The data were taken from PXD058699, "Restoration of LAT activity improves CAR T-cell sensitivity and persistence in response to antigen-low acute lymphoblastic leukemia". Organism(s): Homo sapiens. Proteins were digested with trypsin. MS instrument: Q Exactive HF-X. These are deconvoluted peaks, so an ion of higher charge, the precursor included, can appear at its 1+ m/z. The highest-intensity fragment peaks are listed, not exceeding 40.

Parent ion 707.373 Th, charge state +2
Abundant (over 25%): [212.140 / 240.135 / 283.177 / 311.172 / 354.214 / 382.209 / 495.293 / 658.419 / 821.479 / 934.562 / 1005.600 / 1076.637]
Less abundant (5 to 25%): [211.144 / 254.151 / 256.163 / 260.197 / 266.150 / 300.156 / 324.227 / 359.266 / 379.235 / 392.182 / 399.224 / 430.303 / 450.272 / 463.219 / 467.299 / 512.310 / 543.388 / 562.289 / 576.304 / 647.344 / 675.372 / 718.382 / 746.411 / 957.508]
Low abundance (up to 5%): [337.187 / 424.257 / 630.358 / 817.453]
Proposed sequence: GS[Phospho]LAALYDLAVLK (very high, 99%)
Modified residues: phosphorylation on S2
Molecular formula: C62H105N14O21P
Explained intensity: 68%
Bond coverage: 9 of 12
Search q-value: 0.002
Protein match: Nuclear factor related to kappa-B-binding protein (NFRKB, Q6P4R8)
Measured neutral mass: 1412.731 Da
Labelled peaks: 821.479: y7 | 1005.600: y9 | 934.562: y8 | 1076.637: y10 | 382.209: b5-H3PO4 | 240.135: b3-H3PO4 | 311.172: b4-H3PO4 | 495.293: b6-H3PO4 | 658.419: y6 | 543.388: y5 | 260.197: y2 | 359.266: y3 | 463.219: internal ALYD | 430.303: y4 | 392.182: internal LYD | 399.224: internal DLAV | 300.156: internal DLA | 957.508: b10-H3PO4 | 256.163: internal LAA